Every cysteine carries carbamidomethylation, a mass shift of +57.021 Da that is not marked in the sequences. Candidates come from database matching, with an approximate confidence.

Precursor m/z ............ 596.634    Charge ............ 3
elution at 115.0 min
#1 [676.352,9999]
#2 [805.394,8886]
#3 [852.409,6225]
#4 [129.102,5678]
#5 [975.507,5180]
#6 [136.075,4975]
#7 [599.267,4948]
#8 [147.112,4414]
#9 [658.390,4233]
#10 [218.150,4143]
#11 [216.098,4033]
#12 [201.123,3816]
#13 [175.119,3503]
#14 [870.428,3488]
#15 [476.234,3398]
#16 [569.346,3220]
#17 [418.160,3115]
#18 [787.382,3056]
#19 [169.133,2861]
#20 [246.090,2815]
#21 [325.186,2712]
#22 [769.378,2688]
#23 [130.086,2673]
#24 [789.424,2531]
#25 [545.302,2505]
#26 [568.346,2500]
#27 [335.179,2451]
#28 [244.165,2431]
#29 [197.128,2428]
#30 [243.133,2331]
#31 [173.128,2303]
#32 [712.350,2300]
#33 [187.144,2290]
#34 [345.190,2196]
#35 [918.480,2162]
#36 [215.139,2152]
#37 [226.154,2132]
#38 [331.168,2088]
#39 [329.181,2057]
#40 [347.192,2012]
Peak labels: 147.112 -> y1 | 218.150 -> y2 | 347.192 -> y3 | 476.234 -> y4 | 676.352 -> y6 | 805.394 -> y7 | 918.480 -> y8 | 599.267 -> b5 | 712.350 -> b6 | 769.378 -> b7 | 870.428 -> b8 | 129.102 -> y1-18 | 130.086 -> y1-17 | 201.123 -> y2-17 | 329.181 -> y3-18 | 787.382 -> y7-18 | 852.409 -> b8-18 | 187.144 -> int(TI-28) | 197.128 -> int(TI-18) | 215.139 -> int(TI) | 243.133 -> int(IE)
Likeliest peptide: (+26)-KVDDDLGTIESLEEAK
Posterior probability: 0.65
Observed mass: 1786.880 Da

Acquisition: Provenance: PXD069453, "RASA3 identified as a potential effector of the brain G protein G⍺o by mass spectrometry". In terms of species, the sample is from Mus musculus. Whole brain lysate pretreated with GDP or GTPγS; anti-Gαo or control IgG crosslinked-bead IP; short SDS-PAGE gel plug, in-gel trypsin digestion; nanoACQUITY UPLC C18, Q Exactive Plus DDA HCD. Sample details: material: whole brain lysate immunoprecipitate; treatment: anti-Gαo IP, GTPγS; dose: 100 µM nucleotide; extract: gel plug in-gel tryptic digest. Protease used: trypsin. The data come from Q Exactive Plus.